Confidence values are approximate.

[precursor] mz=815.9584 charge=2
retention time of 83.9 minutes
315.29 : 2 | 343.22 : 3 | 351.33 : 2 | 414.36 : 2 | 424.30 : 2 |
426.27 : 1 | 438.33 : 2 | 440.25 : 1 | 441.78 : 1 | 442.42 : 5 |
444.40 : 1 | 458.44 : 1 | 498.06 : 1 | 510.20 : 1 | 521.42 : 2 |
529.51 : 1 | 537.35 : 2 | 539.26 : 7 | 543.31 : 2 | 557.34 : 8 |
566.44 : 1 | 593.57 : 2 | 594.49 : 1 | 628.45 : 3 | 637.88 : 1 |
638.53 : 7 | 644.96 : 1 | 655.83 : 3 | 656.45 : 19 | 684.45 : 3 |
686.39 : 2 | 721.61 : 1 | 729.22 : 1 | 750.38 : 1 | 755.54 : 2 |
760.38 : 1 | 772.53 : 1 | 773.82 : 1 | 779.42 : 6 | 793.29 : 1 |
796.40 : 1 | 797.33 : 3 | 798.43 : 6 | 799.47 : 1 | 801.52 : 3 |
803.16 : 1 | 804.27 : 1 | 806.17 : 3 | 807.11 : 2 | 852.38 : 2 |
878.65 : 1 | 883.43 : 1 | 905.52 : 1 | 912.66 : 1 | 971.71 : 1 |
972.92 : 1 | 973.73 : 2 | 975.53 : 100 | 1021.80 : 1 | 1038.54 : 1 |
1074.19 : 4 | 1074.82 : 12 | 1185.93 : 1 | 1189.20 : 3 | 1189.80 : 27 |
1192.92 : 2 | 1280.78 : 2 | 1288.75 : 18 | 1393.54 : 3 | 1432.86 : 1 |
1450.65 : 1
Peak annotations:
  975.53 y9
  1189.80 y11
  656.45 b7
  1288.75 y12
  1074.82 y10
  557.34 b6
  539.26 b6-18
  638.53 b7-18
  779.42 y7
  442.42 b5
  343.22 b4
  628.45 a7
  1393.54 b14
  424.30 b5-18
  1280.78 b13
First choice: TGAIVDVPVGEELLGR[Label:13C(6)] - 0.99
Mods: a heavy SILAC label on R16 | Precursor error: -0.7 ppm | Share of listed intensity explained: 71% | Bonds covered: 7 of 15 | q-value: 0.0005 | Source protein: ATP synthase F(1) complex subunit alpha, mitochondrial (Atp5f1a, Q03265) | Taxon: Mus musculus | Order taken from the database: T1-I4, P8-V9, G10-L13, G15-R16

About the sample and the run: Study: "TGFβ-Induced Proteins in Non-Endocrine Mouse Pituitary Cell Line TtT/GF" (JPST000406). The biological source of the sample is Mus musculus. TtT/GF cells SILAC-labelled (light Arg/Lys vs 13C6 Arg/Lys); vehicle (light) mixed with TGFβ or SB431542 (heavy) samples; proteins fractionated into about 24 fractions; LC-MS/MS on LTQ Orbitrap. Conditions of this sample: strain: TtT/GF; material: cultured cells; silac mix: vehicle (light) and TGFβ (heavy); fraction: fraction 2. The digestion used trypsin. The measurements were made on LTQ Orbitrap. Fragment tolerance: 0.5 m/z.